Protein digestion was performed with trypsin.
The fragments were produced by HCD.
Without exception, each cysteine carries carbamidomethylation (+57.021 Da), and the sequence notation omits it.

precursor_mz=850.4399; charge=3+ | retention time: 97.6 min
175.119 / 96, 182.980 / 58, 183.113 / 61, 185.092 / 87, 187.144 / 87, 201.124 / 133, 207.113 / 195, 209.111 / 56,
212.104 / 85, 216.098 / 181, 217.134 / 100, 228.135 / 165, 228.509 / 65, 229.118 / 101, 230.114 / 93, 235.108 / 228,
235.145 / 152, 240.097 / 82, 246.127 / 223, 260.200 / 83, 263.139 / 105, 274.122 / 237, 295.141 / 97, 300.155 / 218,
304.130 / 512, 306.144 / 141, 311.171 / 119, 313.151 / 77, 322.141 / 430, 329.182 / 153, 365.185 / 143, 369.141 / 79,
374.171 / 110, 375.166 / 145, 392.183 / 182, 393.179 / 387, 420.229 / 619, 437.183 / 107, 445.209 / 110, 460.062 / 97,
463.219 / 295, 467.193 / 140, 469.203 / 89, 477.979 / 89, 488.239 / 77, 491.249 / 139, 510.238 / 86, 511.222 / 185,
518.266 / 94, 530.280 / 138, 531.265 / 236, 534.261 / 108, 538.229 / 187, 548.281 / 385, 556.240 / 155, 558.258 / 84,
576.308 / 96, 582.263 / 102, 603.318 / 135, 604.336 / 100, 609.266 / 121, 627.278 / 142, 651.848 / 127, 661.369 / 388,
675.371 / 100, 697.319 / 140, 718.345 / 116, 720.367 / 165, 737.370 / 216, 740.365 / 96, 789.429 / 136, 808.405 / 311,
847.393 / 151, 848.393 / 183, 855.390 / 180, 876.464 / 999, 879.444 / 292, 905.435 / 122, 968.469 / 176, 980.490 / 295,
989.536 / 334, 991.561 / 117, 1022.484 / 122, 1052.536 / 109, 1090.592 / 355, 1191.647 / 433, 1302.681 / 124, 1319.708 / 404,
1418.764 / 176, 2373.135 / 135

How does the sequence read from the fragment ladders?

The uncharged mass of the precursor at m/z 850.4399 (3+) is 2548.298 Da.

y series, C-terminal residue first, counted from water plus a proton (19.018):
y2 260.200: +241.182 = possibly K + L/I (order not shown)
y3 420.229: +160.029 = C(+57.02)
y4 548.281: +128.052 = Q
y5 661.369: +113.088 = L/I
y6 789.429: +128.060 = Q
y7 876.464: +87.035 = S
y8 989.536: +113.072 = L/I
y9 1090.592: +101.056 = T
y10 1191.647: +101.055 = T
y11 1319.708: +128.061 = Q
y12 1418.764: +99.056 = V
Between the last y ion and the whole peptide (MH+): 1130.54 = an unassigned stretch

The b series is read from the N-terminus and starts from a proton (1.007):
b ion 322.141: +321.134 = an unassigned stretch
b ion 393.179: +71.038 = A
b ion 556.240: +163.061 = Y
b ion 627.278: +71.038 = A
b ion 740.365: +113.087 = L/I
b ion 855.390: +115.025 = D
b ion 968.469: +113.079 = L/I

b 968.469 plus y 1418.764 differs from the neutral mass plus two protons by 163.08 = Y

These steps get as far as <gap 321.134>AYALDLYVQTTLSQLQC<gap 241.182>, leaving the gaps open. Mass does not tell L from I, so L stands for either.

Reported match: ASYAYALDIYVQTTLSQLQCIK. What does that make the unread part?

ASY accounts for the 321.134 gap (calc. 321.132).
IK accounts for the 241.182 gap (calc. 241.179).
Total: 2548.288 Da calculated, 2548.298 Da from the precursor.

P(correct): 99%
Fragment matches: 260.200: y2+, 420.229: y3+, 548.281: y4+, 661.369: y5+, 789.429: y6+, 876.464: y7+, 989.536: y8+, 1090.592: y9+, 1191.647: y10+, 1319.708: y11+, 1418.764: y12+, 322.141: b3+, 393.179: b4+, 556.240: b5+, 627.278: b6+, 740.365: b7+, 855.390: b8+, 968.469: b9+, 530.280: y4-H2O+, 531.265: y4-NH3+, 1302.681: y11-NH3+, 651.848: y11-NH3++, 304.130: b3-H2O+, 375.166: b4-H2O+, 538.229: b5-H2O+, 609.266: b6-H2O+, 365.185: a4+, 183.113: internal LS-H2O, 201.124: internal LS, 207.113: internal YA-CO, 212.104: internal QT-H2O, 216.098: internal SQ, 228.135: internal VQ, 229.118: internal LD, 230.114: internal QT, 235.108: internal YA, 235.145: internal YV-CO, 246.127: internal CI-CO, 263.139: internal YV, 274.122: internal CI, 300.155: internal ALD, 306.144: internal AYA, 311.171: internal VQT-H2O, 329.182: internal VQT, 392.183: internal DIY, 463.219: internal YALD, 491.249: internal DIYV